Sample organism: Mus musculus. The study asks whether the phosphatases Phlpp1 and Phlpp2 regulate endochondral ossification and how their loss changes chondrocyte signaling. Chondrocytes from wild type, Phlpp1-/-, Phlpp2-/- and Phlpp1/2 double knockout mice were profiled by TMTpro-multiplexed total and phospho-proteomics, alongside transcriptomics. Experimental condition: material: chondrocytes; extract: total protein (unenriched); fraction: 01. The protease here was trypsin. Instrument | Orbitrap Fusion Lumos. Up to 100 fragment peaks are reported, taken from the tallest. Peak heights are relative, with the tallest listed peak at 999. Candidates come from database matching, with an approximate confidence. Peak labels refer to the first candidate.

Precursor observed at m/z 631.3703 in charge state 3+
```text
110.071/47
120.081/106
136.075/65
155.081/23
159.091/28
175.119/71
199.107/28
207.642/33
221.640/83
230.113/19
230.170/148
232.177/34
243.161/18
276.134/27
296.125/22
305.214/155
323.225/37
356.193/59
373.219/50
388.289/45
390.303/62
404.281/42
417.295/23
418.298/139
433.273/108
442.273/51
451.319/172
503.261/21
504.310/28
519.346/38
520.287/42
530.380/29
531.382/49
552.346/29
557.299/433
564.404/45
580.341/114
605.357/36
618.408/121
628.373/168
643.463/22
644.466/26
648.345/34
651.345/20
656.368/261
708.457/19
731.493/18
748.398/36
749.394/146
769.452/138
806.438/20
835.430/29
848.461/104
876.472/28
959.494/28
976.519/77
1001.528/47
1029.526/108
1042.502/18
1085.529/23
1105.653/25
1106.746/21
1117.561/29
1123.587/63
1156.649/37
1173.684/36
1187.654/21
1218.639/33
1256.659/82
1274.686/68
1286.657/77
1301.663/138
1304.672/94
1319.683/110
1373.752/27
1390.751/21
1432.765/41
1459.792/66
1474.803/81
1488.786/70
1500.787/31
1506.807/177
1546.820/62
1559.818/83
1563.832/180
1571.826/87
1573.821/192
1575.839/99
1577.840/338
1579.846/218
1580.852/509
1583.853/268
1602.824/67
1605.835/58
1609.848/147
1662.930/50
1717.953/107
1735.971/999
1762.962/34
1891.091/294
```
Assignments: 451.32 [y1 +K(+304.21)], 564.40 [y2 +L], 708.46 [y4 +SG], 1187.65 [y8], 1274.69 [y9 +S], 1373.75 [y10 +V], 1474.80 [y11 +T], 418.30 [b1 +(+304.21)-L], 519.35 [b2 +T], 618.41 [b3 +V], 390.30 [a1], 305.21 [intact tag]
Proposed peptide: (+304.21)-LTVSSLQESGLK(+304.21) with a sodium ion in place of a proton (+21.982 Da) (unlocalised) - toss-up, 40%